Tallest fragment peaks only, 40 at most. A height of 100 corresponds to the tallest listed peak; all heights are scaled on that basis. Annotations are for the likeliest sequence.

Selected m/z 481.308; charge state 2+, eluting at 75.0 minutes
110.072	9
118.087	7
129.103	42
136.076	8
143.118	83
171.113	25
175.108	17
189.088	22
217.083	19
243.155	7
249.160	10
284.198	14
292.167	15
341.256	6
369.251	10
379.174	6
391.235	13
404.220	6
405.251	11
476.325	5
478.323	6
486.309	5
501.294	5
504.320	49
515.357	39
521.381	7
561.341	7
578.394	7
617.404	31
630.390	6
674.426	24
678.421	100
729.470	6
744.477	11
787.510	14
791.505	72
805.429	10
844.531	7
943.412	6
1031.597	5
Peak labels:
m/z 118.09: y1
m/z 136.08: imm. Y
m/z 143.12: a2
m/z 171.11: b2
m/z 175.11: y2
m/z 284.20: b3
m/z 292.17: YK internal
m/z 341.26: KVL internal
m/z 369.25: y4-H2O
m/z 391.24: YKV internal
m/z 405.25: LYK internal
m/z 504.32: LYKV internal
m/z 515.36: y5
m/z 674.43: b6
m/z 678.42: y6
m/z 787.51: b7
m/z 791.51: y7
m/z 844.53: b8
Top candidate: GLLYKVLGV
Posterior probability: 99%
Chemical formula: C47H80N10O11; Organism: Homo sapiens; Measured neutral mass: 960.601 Da

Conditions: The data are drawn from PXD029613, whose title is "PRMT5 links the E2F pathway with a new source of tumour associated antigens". The sample is from Homo sapiens. Recorded for this sample: strain: HCT116; material: colon cancer cells. The samples were not digested with a protease. The experiment used Orbitrap Fusion Lumos as its mass spectrometer.